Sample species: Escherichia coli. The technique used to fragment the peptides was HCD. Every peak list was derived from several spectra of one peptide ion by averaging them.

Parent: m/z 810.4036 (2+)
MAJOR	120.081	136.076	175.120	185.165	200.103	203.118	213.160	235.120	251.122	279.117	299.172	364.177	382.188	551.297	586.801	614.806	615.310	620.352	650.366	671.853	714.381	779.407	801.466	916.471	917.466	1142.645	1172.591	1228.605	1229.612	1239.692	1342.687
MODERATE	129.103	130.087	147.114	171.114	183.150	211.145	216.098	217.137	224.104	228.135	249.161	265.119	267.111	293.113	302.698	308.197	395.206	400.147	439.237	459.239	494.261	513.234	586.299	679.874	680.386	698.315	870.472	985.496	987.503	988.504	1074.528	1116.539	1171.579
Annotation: 175.12 -> y1 | 395.21 -> y3 | 551.30 -> y5 | 650.37 -> y6 | 779.41 -> y7 | 916.47 -> y8 | 987.50 -> y9 | 1074.53 -> y10 | 1171.58 -> y11 | 586.30 -> y11^2 | 1228.61 -> y12 | 614.81 -> y12^2 | 279.12 -> b2 | 615.31 -> b6-18 | 251.12 -> a2 | 120.08 -> imm. F | 136.08 -> imm. Y | 988.50 -> y9 M+1
Candidate: FMIGPSAHEVGVGYR
Confidence: 99%
Runners-up: none
Modifications: none | Molecular formula: C73H110N20O20S | Matched intensity: 35%